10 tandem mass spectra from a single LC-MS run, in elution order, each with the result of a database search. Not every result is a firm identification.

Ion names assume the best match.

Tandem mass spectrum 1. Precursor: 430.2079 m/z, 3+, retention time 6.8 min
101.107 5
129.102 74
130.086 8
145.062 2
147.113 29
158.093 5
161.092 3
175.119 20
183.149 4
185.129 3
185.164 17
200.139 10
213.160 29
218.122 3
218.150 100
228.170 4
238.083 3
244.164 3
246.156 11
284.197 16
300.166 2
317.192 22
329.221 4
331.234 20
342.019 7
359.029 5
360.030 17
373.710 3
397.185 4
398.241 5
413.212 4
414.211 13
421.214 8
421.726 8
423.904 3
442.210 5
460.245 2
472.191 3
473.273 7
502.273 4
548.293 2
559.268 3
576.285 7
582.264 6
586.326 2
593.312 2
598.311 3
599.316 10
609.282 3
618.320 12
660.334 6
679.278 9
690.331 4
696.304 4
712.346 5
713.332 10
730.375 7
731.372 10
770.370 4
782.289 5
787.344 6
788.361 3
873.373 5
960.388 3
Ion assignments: 175.119 y(1); 246.156 y(2); 317.192 y(3); 414.211 y(4); 713.332 y(7); 873.373 y(9); 960.388 y(10); 228.170 b(2); 329.221 b(3); 473.273 b(5); 576.285 b(6); 690.331 b(7); 158.093 y(1)-NH3; 300.166 y(3)-NH3; 397.185 y(4)-NH3; 582.264 y(6)-NH3; 696.304 y(7)-NH3; 472.191 y(10)-NH3^2; 398.241 b(4)-H2O; 787.344 b(8)-NH3; 101.107 a(1)
Peptide: KVTSGCNNAN(-nh3)AAR [uncertain]; KVTSGCNN(-nh3)ANAAR [outside chance]

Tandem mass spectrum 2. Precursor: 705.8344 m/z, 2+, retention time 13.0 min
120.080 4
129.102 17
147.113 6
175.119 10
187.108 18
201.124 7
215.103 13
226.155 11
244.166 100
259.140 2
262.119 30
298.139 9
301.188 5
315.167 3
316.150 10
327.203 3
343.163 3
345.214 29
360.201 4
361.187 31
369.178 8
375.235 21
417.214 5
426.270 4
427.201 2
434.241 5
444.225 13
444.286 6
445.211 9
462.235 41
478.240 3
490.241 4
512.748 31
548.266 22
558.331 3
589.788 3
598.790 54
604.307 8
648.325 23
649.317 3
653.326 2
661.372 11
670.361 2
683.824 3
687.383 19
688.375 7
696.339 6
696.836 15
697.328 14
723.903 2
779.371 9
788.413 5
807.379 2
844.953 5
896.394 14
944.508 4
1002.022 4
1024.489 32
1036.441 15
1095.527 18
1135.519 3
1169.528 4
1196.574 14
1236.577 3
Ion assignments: none made
Peptide: unidentified

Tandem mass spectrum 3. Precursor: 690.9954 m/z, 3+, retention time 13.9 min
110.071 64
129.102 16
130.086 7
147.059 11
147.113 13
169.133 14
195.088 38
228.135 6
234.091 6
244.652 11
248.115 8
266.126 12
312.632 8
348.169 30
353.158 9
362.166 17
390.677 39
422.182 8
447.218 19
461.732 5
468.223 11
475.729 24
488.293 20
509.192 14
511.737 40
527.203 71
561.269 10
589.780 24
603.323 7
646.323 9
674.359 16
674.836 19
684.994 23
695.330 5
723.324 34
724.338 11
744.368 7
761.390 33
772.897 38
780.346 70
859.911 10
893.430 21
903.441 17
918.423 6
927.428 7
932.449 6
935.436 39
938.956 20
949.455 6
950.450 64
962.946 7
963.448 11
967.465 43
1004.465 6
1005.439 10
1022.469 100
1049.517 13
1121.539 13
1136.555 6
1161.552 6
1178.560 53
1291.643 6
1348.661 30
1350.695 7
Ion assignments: none made
Peptide: unidentified

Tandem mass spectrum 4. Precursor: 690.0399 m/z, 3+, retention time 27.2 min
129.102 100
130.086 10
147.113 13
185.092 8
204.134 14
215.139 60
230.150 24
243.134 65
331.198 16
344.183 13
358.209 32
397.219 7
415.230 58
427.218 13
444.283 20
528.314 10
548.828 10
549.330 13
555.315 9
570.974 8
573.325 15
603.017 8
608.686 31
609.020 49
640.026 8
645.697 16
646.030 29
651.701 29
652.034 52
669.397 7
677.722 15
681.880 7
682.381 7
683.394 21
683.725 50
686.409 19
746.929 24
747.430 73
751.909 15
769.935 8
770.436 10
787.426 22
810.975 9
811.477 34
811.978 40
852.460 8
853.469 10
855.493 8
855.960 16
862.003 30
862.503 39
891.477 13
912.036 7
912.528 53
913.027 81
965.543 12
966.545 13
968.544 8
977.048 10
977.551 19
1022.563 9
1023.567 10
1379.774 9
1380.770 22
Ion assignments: 751.909 y(13)^2; 787.426 y(14)^2; 855.960 y(15)^2; 891.477 y(16)^2; 811.477 y(7)-H2O
Peptide: TAIAHAWLTEGSGRITINR isolated at M+1 [uncertain]

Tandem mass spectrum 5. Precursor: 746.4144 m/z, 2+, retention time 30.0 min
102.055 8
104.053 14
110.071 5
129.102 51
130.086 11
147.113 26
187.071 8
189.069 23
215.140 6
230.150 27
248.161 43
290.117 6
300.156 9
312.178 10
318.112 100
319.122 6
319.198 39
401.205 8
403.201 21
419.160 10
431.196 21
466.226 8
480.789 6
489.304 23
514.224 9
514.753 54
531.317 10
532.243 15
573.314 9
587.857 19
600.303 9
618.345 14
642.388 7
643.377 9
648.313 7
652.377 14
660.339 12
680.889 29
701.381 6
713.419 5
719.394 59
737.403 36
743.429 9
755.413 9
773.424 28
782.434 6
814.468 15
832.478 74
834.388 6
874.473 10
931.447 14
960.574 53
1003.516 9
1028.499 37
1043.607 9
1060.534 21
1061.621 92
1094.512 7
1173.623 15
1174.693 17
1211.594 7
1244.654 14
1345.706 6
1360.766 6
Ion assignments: 147.113 y(1); 248.161 y(2); 319.198 y(3); 489.304 y(5); 618.345 y(6); 719.394 y(7); 832.478 y(8); 960.574 y(9); 480.789 y(9)^2; 1061.621 y(10); 531.317 y(10)^2; 587.857 y(11)^2; 652.377 y(12)^2; 1360.766 y(13); 680.889 y(13)^2; 189.069 b(2); 318.112 b(3); 431.196 b(4); 532.243 b(5); 660.339 b(6); 773.424 b(7); 874.473 b(8); 1003.516 b(9); 1060.534 b(10); 1173.623 b(11); 1244.654 b(12); 1345.706 b(13); 129.102 y(1)-H2O; 130.086 y(1)-NH3; 230.150 y(2)-H2O; 701.381 y(7)-H2O; 814.468 y(8)-H2O; 1043.607 y(10)-H2O; 643.377 y(12)-H2O^2; 755.413 b(7)-H2O; 290.117 a(3); 403.201 a(4); 737.403 p-H2O^2; 187.071 int. GE; 215.140 int. IT; 300.156 int. GEI; 401.205 int. GEIT; 102.055 immonium E; 104.053 immonium M
Peptide: MGEITKITEGIATK [secure]
Modified residues: none | Calculated monoisotopic mass: 1490.8014 Da | Bond coverage: 13 of 13 | Organism: Akkermansia muciniphila | Termini: one end was not made by the enzyme

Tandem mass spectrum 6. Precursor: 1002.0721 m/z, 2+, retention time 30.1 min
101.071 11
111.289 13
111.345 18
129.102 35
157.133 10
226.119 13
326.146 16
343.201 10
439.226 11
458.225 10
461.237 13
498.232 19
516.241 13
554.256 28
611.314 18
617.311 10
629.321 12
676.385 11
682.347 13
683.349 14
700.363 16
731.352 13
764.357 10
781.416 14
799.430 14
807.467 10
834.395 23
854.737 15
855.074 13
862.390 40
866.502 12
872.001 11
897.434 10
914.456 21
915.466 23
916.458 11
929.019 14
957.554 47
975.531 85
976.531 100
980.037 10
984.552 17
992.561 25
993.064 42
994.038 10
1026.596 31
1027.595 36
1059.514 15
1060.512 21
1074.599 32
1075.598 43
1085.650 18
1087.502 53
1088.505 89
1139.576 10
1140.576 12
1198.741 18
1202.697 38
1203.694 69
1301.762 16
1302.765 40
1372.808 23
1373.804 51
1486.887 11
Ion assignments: 676.385 y(5); 957.554 y(8); 1085.650 y(9); 1198.741 y(10); 807.467 y(14)^2; 872.001 y(15)^2; 929.019 b(16)^2; 129.102 y(1)-H2O; 993.064 p-H2O^2
Peptide: FLESNTLLKPAIHTYKK [probable]
Modified residues: none | Calculated monoisotopic mass: 2002.1251 Da | Bond coverage: 7 of 16 | Organism: Akkermansia muciniphila | Termini: one end was not made by the enzyme

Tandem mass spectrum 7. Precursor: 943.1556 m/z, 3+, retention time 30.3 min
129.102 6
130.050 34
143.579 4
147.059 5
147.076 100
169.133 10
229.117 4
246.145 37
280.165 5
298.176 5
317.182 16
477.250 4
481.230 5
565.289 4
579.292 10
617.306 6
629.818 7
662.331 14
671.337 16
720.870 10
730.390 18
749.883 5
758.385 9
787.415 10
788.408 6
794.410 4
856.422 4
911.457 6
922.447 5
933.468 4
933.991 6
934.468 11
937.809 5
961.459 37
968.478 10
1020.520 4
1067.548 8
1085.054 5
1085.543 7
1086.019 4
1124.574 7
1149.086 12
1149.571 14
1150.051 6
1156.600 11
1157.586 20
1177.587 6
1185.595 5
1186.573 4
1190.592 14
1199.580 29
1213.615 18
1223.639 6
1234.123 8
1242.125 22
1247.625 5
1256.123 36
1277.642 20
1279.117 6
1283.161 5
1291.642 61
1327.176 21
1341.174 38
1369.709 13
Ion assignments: 147.076 y(1); 246.145 y(2); 317.182 y(3); 788.408 y(7); 1156.600 y(10); 1213.615 y(11); 1369.709 y(13); 933.991 y(18)^2; 617.306 b(5); 730.390 b(6); 787.415 b(7); 961.459 b(8); 481.230 b(8)^2; 1157.586 b(10); 579.292 b(10)^2; 629.818 b(11)^2; 758.385 b(14)^2; 1020.520 b(19)^2; 1085.054 b(20)^2; 1149.086 b(21)^2; 1199.580 b(22)^2; 1256.123 b(23)^2; 1291.642 b(24)^2; 1341.174 b(25)^2; 130.050 y(1)-NH3; 229.117 y(2)-NH3; 1327.176 y(25)-H2O^2; 671.337 b(12)-H2O^2; 720.870 b(13)-H2O^2; 749.883 b(14)-NH3^2; 933.468 b(18)-H2O^2; 1190.592 b(22)-H2O^2; 1247.625 b(23)-NH3^2; 1283.161 b(24)-NH3^2; 280.165 int. PVT-H2O; 298.176 int. PVT
Peptide: RMSELIGC(pam)PVTTVGVGPDREQTIAVQ [probable]
Modified residues: propionamide on C8 | Calculated monoisotopic mass: 2826.4368 Da | Bond coverage: 17 of 25 | Organism: Akkermansia muciniphila

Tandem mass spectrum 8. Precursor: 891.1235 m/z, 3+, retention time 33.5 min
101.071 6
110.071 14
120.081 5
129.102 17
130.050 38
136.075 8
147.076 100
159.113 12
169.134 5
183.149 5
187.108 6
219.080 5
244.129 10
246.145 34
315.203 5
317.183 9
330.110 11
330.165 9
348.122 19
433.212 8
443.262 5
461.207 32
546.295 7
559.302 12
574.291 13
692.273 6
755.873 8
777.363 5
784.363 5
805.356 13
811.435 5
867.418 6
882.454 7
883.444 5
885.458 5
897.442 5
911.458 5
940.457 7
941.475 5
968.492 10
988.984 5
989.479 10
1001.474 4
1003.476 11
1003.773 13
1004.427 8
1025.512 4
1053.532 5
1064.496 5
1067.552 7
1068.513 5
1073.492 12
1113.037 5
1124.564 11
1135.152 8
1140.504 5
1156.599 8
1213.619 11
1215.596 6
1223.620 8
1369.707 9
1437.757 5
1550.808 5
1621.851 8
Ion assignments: 147.076 y(1); 246.145 y(2); 317.183 y(3); 1156.599 y(10); 1213.619 y(11); 1369.707 y(13); 219.080 b(2); 348.122 b(3); 461.207 b(4); 574.291 b(5); 805.356 b(7); 1001.474 b(9); 130.050 y(1)-NH3; 330.110 b(3)-H2O; 1113.037 b(21)-NH3^2; 433.212 a(4); 546.295 a(5); 777.363 a(7); 330.165 int. SEL; 101.071 immonium Q
Peptide: MSELIGC(pam)PVTTVGVGPDREQTIAVQ [favoured]

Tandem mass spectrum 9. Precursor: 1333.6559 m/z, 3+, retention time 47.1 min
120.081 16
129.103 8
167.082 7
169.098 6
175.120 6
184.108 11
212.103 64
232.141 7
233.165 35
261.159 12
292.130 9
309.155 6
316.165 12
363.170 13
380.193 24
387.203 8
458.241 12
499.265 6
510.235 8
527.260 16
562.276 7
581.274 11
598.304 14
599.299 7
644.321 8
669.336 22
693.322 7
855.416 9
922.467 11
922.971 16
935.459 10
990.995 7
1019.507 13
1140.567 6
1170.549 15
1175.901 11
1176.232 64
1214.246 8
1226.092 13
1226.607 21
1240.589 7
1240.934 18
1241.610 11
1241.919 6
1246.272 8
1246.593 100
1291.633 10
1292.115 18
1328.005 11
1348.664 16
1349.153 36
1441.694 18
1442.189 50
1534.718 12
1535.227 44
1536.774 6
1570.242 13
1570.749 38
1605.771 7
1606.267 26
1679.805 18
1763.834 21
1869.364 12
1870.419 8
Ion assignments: 175.120 y(1); 232.141 y(2); 562.276 y(5); 693.322 y(6); 935.459 y(8); 922.467 y(17)^2; 990.995 y(18)^2; 1019.507 y(19)^2; 1140.567 y(21)^2; 1226.607 y(23)^2; 1292.115 y(24)^2; 1349.153 y(25)^2; 1442.189 y(26)^2; 1535.227 y(27)^2; 1570.749 y(28)^2; 1606.267 y(29)^2; 1679.805 y(30)^2; 1763.834 y(32)^2; 1214.246 y(33)^3; 1869.364 y(34)^2; 1246.593 y(34)^3; 261.159 b(2); 644.321 y(11)-NH3^2; 233.165 a(2); 212.103 int. GGP; 309.155 int. PNP; 316.165 int. PAF; 380.193 int. PNPA; 387.203 int. PAFA; 458.241 int. PAFAA; 527.260 int. PNPAF; 598.304 int. PNPAFA; 120.081 immonium F; 922.971 y(17)^2 M+1
Peptide: FIPNPAFAAWWNMGN(deam)LEGHGGPLSQQQINKMAQMGR isolated at M+1 [favoured]; FIPNPAFAAWWN(deam)MGNLEGHGGPLSQQQINKMAQMGR isolated at M+1 [outside chance]
Organism: Akkermansia muciniphila

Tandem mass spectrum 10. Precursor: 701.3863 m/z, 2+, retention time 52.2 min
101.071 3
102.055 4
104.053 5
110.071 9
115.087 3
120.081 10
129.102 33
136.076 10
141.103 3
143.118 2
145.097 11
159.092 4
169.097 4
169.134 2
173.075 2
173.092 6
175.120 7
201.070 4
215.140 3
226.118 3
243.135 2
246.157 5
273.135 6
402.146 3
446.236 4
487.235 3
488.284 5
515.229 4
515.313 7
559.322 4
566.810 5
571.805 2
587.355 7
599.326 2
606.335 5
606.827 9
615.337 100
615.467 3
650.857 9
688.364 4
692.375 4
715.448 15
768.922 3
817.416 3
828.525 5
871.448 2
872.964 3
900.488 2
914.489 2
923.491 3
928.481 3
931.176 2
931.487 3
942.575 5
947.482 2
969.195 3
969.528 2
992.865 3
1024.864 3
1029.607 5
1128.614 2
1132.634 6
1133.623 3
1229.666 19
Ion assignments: 175.120 y(1); 246.157 y(2); 488.284 y(4); 587.355 y(5); 715.448 y(6); 828.525 y(7); 942.575 y(8); 1029.607 y(9); 515.313 y(9)^2; 566.810 y(10)^2; 1229.666 y(11); 615.337 y(11)^2; 650.857 y(12)^2; 173.092 b(2); 914.489 b(9); 606.335 y(11)-H2O^2; 606.827 y(11)-NH3^2; 145.097 a(2); 692.375 p-H2O^2; 141.103 int. AP-CO; 169.097 int. AP; 173.075 int. PC-CO; 201.070 int. PC; 215.140 int. EI-CO; 243.135 int. EI; 402.146 int. PCSN; 515.229 int. PCSNI; 102.055 immonium E
Peptide: TAPCSNIKVEIAR [probable]
Modified residues: none | Calculated monoisotopic mass: 1400.7446 Da | Bond coverage: 11 of 12 | Organism: Akkermansia muciniphila | Termini: one end was not made by the enzyme

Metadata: Sample species: Akkermansia muciniphila ATCC BAA-835. Recorded for this sample: strain: MucT (ATCC BAA-835); material: cells; medium: basal medium; treatment: vehicle control; time: 21 h. Digestion of the proteins employed trypsin. Fragmentation: HCD; instrument: Orbitrap Exploris 480.